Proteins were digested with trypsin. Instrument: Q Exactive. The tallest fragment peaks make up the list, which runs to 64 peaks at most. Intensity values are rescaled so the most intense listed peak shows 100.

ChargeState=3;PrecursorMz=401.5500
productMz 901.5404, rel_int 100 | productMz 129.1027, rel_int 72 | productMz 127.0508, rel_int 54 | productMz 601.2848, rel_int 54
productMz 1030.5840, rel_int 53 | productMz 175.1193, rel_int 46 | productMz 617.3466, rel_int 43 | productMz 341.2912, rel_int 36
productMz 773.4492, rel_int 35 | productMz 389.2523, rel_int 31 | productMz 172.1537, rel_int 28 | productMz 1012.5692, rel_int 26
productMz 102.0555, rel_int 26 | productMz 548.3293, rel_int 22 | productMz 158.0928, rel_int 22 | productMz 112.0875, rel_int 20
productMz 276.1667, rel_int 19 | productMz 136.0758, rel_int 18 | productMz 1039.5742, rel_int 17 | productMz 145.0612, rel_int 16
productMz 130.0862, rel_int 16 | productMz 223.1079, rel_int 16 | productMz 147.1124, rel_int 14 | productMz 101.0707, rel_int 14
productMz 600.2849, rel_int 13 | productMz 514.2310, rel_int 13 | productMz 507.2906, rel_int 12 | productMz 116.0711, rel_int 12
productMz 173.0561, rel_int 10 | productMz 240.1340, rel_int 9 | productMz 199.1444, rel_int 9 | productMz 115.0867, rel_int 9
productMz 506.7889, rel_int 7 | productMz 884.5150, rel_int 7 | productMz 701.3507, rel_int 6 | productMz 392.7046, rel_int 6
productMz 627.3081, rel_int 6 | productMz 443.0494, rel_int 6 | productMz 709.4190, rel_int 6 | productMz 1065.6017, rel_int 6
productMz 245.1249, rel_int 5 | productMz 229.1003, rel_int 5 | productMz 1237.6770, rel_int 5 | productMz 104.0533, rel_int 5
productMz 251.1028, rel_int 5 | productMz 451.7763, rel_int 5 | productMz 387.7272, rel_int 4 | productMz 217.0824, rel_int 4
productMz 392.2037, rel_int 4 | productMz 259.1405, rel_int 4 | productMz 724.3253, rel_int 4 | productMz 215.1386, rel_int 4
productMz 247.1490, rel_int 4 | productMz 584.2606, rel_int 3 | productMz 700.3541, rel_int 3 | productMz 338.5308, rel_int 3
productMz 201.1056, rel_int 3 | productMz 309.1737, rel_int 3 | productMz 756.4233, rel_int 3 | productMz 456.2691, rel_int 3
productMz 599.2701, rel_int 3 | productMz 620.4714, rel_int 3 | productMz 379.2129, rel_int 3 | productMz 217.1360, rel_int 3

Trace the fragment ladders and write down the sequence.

Given a precursor m/z of 401.5500 and a charge of 3+, the neutral mass equals 1201.628 Da.

Reading from the C-terminal end, the y series starts at water plus a proton (19.018):
y1 175.1193: +156.1015 = R
y2 276.1667: +101.0474 = T
y3 389.2523: +113.0856 = L/I
y5 617.3466: +228.0943 = a gap that fits D + L/I, or E + V, or M + P, or N + N (order open)
y6 773.4492: +156.1026 = R
y7 901.5404: +128.0912 = K
y8 1030.5840: +129.0436 = E
Gap between the last y ion and the whole peptide (MH+): 172.05 = a gap that fits D + G (order open)

From these steps alone: [172.05 Da]EKR[228.0943 Da]LTR. I and L are not distinguished.

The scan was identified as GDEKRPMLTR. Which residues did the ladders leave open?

- GD: calculated 172.048, observed 172.05
- PM: calculated 228.093, observed 228.0943
Peptide mass: 1201.624 Da (calculated).

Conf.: confident, 99%
Ions assigned: 901.5404 = y_7, 1030.5840 = y_8, 175.1193 = y_1, 617.3466 = y_5, 773.4492 = y_6, 389.2523 = y_3, 1012.5692 = y_8-H2O, 102.0555 = imm(E), 158.0928 = y_1-NH3, 112.0875 = imm(R-NH3), 276.1667 = y_2, 145.0612 = a_2, 173.0561 = b_2, 506.7889 = y_8-H2O++, 884.5150 = y_7-NH3, 229.1003 = int PM, 104.0533 = imm(M), 259.1405 = y_2-NH3, 215.1386 = int LT, 201.1056 = int PM-CO, 309.1737 = y_5++, 756.4233 = y_6-NH3